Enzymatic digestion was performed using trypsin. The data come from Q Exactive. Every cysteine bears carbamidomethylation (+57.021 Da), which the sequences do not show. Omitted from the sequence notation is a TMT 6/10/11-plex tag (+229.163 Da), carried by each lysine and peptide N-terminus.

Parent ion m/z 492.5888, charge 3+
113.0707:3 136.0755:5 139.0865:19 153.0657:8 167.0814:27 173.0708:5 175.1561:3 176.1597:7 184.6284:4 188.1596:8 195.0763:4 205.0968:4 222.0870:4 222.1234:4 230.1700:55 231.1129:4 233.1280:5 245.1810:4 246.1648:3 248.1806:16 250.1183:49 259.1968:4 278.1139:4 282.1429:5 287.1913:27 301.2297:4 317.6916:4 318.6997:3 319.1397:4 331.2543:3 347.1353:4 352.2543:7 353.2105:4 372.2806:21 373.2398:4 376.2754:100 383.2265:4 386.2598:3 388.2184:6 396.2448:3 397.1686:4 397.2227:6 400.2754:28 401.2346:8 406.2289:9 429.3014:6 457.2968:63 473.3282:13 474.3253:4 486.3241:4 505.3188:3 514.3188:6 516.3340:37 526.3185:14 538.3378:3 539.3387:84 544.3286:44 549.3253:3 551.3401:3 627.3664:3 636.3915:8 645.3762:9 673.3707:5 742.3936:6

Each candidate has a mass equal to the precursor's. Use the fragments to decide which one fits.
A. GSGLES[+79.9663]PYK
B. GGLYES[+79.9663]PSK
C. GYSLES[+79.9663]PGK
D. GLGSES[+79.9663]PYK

D, i.e. GLGSES[+79.9663]PYK. Matched fragment ions of the b and y series: 7 for A, 3 for B, 2 for C and 9 for D.

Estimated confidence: 99%
Explained peaks:
imm Y 136.0755
tag ion 230.1700
a1 259.1968
b1 287.1913
y3 2+ 318.6997
y4-H3PO4 2+ 353.2105
a2 372.2806
y1 376.2754
b2 400.2754
a3 429.3014
b3 457.2968
a4 516.3340
b4-H2O 526.3185
y2 539.3387
b4 544.3286
y3 636.3915
a5 645.3762
b5 673.3707
b6-H3PO4 742.3936